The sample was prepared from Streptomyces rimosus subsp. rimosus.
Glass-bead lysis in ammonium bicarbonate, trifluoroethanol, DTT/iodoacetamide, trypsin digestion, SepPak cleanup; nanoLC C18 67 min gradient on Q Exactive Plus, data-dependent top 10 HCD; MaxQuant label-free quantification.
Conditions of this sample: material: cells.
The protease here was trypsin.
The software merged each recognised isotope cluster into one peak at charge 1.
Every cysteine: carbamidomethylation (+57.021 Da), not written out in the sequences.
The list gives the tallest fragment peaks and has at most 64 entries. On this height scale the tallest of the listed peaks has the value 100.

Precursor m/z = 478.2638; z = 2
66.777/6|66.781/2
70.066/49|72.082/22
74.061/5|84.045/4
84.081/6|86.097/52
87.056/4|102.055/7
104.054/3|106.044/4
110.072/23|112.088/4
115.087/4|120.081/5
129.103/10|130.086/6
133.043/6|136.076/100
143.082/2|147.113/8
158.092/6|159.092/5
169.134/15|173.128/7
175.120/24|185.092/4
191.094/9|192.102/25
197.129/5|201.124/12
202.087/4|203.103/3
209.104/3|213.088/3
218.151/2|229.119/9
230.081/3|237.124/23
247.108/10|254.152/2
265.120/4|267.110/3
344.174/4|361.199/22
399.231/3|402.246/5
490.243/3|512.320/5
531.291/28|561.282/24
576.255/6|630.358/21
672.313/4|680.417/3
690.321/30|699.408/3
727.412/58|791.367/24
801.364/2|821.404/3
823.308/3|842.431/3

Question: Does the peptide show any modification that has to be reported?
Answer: None.

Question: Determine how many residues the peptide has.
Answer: The peptide is 8 residues long.

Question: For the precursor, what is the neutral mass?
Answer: Taking the proton mass 1.00728 off the m/z and then multiplying by 2 gives 954.513 Da.

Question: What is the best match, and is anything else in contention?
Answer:
1. IDPVEQVR: 99%

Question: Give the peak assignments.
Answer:
y6	727.412
Imm-L/I	86.097
Imm-P	70.066
y4	531.291
y1	175.120
Imm-V	72.082
y5	630.358
a2	201.124
b2	229.119
Imm-E	102.055
y1-NH3	158.092
y3	402.246
Imm-R-NH3	112.088
Imm-E-H2O	84.045
y7	842.431